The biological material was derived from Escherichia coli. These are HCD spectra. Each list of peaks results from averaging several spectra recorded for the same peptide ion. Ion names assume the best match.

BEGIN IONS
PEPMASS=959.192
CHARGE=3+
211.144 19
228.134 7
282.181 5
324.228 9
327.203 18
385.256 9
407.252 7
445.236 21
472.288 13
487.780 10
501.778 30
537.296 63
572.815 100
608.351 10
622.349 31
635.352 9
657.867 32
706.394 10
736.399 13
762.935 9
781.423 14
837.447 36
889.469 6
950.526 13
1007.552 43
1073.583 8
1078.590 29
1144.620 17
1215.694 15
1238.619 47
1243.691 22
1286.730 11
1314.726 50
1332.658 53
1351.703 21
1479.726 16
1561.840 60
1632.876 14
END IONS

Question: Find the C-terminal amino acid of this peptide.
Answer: Residue: arginine (R).

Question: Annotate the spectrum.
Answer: {"211.144": "int PL", "228.134": "y4-NH3++", "282.181": "int APL", "324.228": "int PLL", "385.256": "y3", "407.252": "b3", "445.236": "b7++", "472.288": "y4", "501.778": "b8++", "537.296": "b9++", "572.815": "b10++", "622.349": "b11++", "635.352": "y5", "657.867": "b12++", "706.394": "b13++", "736.399": "y6", "762.935": "b14++", "781.423": "y14++", "837.447": "y7", "889.469": "b7", "950.526": "y8", "1007.552": "y9", "1073.583": "b9", "1078.590": "y10", "1144.620": "b10", "1215.694": "a11", "1238.619": "y11", "1243.691": "b11", "1286.730": "a12", "1314.726": "b12", "1351.703": "y12", "1561.840": "y14", "1632.876": "y15"}

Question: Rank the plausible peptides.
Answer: IRHPQEQLAAVAPLLC[+57.0215]AGITTYSPLR (99%)

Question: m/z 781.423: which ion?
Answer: m/z 781.423 represents y14++, namely the last 14 residues (PLLCAGITTYSPLR), charge 2+.

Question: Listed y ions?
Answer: y3, y4, y5, y6, y7, y8, y9, y10, y11, y12, y14 and y15.

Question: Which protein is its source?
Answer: Aldehyde reductase YahK (yahK, P75691), residues 143 to 168.

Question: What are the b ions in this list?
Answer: b3, b7, b8, b9, b10, b11, b12, b13 and b14.